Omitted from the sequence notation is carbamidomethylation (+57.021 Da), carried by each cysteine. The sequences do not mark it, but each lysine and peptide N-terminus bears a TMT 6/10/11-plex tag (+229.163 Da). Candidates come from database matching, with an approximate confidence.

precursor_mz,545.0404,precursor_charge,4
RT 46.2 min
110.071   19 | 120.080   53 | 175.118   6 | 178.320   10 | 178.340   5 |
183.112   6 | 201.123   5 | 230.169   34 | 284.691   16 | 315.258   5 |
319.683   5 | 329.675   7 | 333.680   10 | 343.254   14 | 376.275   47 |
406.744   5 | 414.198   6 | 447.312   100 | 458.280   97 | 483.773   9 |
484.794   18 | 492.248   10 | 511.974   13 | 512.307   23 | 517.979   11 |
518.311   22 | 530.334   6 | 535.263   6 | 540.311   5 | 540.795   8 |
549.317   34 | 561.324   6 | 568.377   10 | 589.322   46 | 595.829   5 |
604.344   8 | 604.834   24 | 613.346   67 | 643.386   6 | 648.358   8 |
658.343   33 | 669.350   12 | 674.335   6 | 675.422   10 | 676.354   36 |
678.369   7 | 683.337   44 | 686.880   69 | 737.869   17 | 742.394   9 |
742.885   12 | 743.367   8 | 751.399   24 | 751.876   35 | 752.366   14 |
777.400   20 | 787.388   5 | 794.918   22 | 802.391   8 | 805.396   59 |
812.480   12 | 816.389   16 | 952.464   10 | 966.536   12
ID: LDMSEFQERHEVAK
Confidence: almost certain
Elemental formula: C89[13C]8H155N23[15N]2O29S
Precursor error: -1.3 ppm
Matched intensity: 76%
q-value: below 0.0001
Measured neutral mass: 2176.132 Da
Ion assignments:
447.312 y2
458.280 b2
686.880 y9^2
613.346 y8^2
805.396 b5
120.080 imm F
376.275 y1
589.322 b3
683.337 b9^2
676.354 b4
230.169 intact tag
549.317 y7^2
658.343 b4-H2O
604.834 y8-NH3^2
751.399 y10^2
794.918 y11^2
777.400 a5
110.071 imm H
484.794 y6^2
816.389 b11^2
343.254 b1
812.480 y5
742.885 y10-NH3^2
675.422 y4
952.464 b6
742.394 y10-H2O^2
648.358 a4
604.344 y8-H2O^2
678.369 y9-NH3^2
674.335 b9-H2O^2
561.324 a3
787.388 b5-H2O
406.744 y5^2
315.258 a1
540.311 y7-H2O^2

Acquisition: The sample was prepared from Homo sapiens. Recorded for this sample: material: cultured cells. Protein digestion was performed with trypsin. Fragment spectra were generated by HCD and measured on Orbitrap Fusion Lumos.